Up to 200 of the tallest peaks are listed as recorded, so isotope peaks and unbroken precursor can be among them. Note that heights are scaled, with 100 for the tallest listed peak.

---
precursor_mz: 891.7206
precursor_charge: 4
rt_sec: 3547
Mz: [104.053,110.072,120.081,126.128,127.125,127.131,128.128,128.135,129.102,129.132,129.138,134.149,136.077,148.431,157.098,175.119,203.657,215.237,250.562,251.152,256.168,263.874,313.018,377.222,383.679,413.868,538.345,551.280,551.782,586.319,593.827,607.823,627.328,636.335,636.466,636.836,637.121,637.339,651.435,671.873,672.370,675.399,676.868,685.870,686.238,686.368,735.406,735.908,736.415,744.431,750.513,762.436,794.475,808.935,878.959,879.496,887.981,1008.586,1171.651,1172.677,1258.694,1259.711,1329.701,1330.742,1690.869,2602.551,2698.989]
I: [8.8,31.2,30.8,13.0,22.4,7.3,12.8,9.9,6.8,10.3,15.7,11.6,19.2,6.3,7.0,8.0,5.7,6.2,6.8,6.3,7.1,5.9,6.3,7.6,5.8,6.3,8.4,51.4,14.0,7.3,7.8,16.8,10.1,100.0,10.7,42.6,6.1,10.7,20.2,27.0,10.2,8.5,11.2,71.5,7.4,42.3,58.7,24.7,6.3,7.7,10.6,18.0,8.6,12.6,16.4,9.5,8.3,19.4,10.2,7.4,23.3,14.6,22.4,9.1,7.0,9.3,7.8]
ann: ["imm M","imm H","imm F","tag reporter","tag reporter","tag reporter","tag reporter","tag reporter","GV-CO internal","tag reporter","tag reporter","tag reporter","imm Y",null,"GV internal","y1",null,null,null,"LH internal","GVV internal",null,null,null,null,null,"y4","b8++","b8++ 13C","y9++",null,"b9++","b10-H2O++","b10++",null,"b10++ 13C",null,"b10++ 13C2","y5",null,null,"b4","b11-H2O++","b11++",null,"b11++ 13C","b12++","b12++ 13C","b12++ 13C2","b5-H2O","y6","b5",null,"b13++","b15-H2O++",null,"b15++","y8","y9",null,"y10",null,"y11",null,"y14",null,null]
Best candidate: (+304.21)-GIEASHSDLGVVFTGVETMASYEEVLHLLR
Probability correct: 99%
Other candidates: n/a
PTMs: a TMTpro tag on the N-terminus; Formula: C152[13C]7H252N38[15N]2O50S; Precursor mass error: +6.5 ppm; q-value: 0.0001; Protein: Calsyntenin-1 (Clstn1, Q9EPL2); Position in protein: 747-776; Neutral mass: 3562.853 Da; Residues whose order the peaks leave open: G1-A4, H6-D8, T14-G15, E17-M19, H27-L29

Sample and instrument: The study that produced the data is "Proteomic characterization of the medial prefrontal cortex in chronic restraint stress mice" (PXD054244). The sample originates from Mus musculus. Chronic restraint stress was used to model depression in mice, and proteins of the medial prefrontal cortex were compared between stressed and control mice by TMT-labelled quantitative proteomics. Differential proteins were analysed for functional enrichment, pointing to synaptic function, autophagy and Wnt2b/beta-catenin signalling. Sample details: material: medial prefrontal cortex. The proteins had been digested by trypsin. Data acquired on Orbitrap Fusion Lumos.